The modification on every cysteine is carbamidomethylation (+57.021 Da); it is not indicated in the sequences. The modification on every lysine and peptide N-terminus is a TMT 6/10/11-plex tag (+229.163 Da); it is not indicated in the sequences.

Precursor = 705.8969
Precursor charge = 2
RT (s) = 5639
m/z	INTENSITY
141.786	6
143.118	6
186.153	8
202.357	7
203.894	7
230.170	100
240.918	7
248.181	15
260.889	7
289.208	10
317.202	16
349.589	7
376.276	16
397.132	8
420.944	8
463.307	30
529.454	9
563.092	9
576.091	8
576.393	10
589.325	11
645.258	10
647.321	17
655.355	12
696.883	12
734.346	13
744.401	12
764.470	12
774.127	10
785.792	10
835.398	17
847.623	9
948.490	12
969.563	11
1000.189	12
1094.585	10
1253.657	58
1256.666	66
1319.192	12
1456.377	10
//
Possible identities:
1. SSNESTLSK, probability 0.99
Modifications: only the fixed ones
Theoretical neutral mass: 1409.7768 Da
Mass error: +1.8 ppm
Share of listed intensity explained: 44%
Bond coverage: 6 of 8
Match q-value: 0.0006
Observed mass: 1409.779 Da
Peak labels:
230.170 intact tag
289.208 a1
317.202 b1
376.276 y1
463.307 y2
576.393 y3
647.321 b4
696.883 precursor-H2O(2+)
734.346 b5
764.470 y5
835.398 b6
948.490 b7
1094.585 y8

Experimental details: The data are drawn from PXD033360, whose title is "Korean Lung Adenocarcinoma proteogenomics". Sample: Homo sapiens. Experimental condition: material: lung tissue; clinical group: never-smoker lung adenocarcinoma without EGFR or ALK alteration; extract: tryptic peptides, high-pH reversed-phase fraction, global proteome; fraction: 10. Enzymatic digestion was performed using trypsin. Note that the data were acquired on Q Exactive with HCD fragmentation.